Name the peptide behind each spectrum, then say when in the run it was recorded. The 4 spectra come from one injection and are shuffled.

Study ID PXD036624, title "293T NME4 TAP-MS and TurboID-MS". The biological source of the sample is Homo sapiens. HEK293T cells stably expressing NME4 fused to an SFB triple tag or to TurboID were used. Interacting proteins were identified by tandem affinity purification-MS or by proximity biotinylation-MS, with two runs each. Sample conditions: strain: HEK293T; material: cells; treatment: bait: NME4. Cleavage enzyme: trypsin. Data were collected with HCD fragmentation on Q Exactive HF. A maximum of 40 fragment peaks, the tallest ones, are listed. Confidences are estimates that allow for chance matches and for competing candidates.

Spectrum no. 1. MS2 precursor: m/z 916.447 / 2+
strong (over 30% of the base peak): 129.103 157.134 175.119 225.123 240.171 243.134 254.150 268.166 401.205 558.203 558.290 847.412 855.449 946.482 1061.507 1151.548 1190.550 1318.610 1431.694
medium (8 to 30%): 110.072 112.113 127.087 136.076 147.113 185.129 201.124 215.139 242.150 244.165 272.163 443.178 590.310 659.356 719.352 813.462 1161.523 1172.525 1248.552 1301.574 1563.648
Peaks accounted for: 175.119 -> y1+ +R, 590.310 -> y5+, 719.352 -> y6+ +E, 847.412 -> y7+ +Q, 946.482 -> y8+ +V, 1061.507 -> y9+ +D, 1190.550 -> y10+ +E, 1318.610 -> y11+ +Q, 1431.694 -> y12+ +L, 272.163 -> b3+ +ASL, 401.205 -> b4+ +E, 1301.574 -> y11-NH3+, 254.150 -> b3-H2O+, 244.165 -> a3+
What it could be:
#1 ASLELQEDVQEMNAVR (confidence 0.99)
Retention time: 41.5 min

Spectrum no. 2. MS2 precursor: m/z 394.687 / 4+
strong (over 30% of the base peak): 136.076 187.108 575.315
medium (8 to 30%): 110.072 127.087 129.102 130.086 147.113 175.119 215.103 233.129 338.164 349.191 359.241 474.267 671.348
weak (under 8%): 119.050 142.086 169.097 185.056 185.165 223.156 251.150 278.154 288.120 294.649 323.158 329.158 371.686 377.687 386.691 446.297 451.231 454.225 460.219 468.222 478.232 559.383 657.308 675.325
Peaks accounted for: 147.113 -> y1+ +K, 278.154 -> y2+ +M, 349.191 -> y3+ +A, 478.232 -> y4+ +E, 251.150 -> b2+ +HL, 451.231 -> b4+ +AE, 294.649 -> b5++ +H, 675.325 -> b6+ +S, 338.164 -> b6++, 386.691 -> b7++ +P, 468.222 -> b8++ +Y, 129.102 -> y1-H2O+, 130.086 -> y1-NH3+, 460.219 -> y4-H2O+, 657.308 -> b6-H2O+, 329.158 -> b6-H2O++, 377.687 -> b7-H2O++, 223.156 -> a2+, 110.072 -> H immonium, 136.076 -> Y immonium
What it could be:
#1 HLAEHSPYYEAMK (confidence 0.99)
Retention time: 17.2 min

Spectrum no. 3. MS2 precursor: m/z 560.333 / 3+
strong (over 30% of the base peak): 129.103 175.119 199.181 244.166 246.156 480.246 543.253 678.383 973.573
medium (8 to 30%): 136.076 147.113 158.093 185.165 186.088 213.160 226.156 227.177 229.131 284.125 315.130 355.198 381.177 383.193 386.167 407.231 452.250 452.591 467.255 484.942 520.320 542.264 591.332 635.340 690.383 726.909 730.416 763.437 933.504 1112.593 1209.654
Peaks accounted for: 147.113 -> y1+ +K, 244.166 -> y2+ +P, 407.231 -> y3+ +Y, 635.340 -> y5+ +DI, 763.437 -> y6+ +K, 973.573 -> y8+ +PL, 678.383 -> y12++, 452.591 -> y12+++, 726.909 -> y13++ +P, 484.942 -> y13+++, 227.177 -> b2+ +IL, 129.103 -> y1-H2O+, 226.156 -> y2-H2O+, 199.181 -> a2+, 284.125 -> internal-PGE, 381.177 -> internal-PPGE, 383.193 -> internal-PGEV, 480.246 -> internal-PPGEV, 730.416 -> internal-PLKDIY, 136.076 -> Y immonium
What it could be:
#1 ILPPGEVPLKDIYPK (confidence 0.99)
Retention time: 40.1 min

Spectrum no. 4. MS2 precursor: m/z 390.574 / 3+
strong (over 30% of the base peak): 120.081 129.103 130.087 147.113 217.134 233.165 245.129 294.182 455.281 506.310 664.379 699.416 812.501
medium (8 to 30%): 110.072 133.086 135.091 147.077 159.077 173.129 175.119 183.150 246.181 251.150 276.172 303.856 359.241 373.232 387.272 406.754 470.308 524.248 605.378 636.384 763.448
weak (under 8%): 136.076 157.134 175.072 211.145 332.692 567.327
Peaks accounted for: 147.113 -> y1+ +K, 246.181 -> y2+ +V, 699.416 -> y6+, 812.501 -> y7+ +L, 406.754 -> y7++, 455.281 -> y8++ +P, 303.856 -> y8+++, 129.103 -> y1-H2O+, 130.087 -> y1-NH3+, 233.165 -> a2+, 664.379 -> internal-PLARPE, 120.081 -> F immonium
What it could be:
#1 FIPLARPEVK (confidence 0.99)
Retention time: 24.2 min